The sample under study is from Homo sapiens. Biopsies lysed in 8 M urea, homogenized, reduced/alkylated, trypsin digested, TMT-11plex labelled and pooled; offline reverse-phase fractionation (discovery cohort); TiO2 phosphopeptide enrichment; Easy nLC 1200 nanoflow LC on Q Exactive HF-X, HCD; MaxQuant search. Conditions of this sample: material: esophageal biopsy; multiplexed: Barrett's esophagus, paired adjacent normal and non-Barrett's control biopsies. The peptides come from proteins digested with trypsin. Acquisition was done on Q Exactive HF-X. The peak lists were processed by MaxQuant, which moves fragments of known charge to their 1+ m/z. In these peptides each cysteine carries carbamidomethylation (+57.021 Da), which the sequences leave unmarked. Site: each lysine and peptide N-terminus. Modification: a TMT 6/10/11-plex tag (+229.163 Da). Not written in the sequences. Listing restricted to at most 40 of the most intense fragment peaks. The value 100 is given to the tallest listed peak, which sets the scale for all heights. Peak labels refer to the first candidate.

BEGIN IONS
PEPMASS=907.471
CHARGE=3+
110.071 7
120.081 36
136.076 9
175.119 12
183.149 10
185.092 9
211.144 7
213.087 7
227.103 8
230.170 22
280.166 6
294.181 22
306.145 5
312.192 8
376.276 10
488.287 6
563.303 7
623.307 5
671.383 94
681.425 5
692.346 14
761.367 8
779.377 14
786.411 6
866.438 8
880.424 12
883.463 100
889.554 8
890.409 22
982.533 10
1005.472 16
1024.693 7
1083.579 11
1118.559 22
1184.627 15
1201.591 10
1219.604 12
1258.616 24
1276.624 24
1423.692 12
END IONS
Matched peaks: 175.12 y1 +R; 671.38 y6; 786.41 y7 +D; 883.46 y8 +P; 982.53 y9 +V; 1083.58 y10 +T; 1184.63 y11 +T; 563.30 b3 +GFE; 692.35 b4 +E; 779.38 b5 +S; 1005.47 b7 +EP; 1118.56 b8 +L; 1219.60 b9 +T; 1276.62 b10 +G; 1423.69 b11 +F; 866.44 y8-NH3; 761.37 b5-H2O; 890.41 b6-H2O; 1201.59 b9-H2O; 1258.62 b10-H2O; 183.15 int PL-CO; 185.09 int PD-CO; 211.14 int PL; 213.09 int PD; 227.10 int EP; 294.18 int PLT-H2O; 306.15 int TGF; 312.19 int PLT; 120.08 imm. F; 230.17 whole tag
Sequence: GFEESEPLTGFLTTVPDGPTQLR, 0.99
Elemental formula: C119[13C]4H191N28[15N]O40 | Calculated monoisotopic mass: 2719.3908 Da | Cleavages seen: 15 of 22 | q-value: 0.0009 | Species: Homo sapiens | Residues the ladder does not order: G1-E3, E6-P7, G18-L22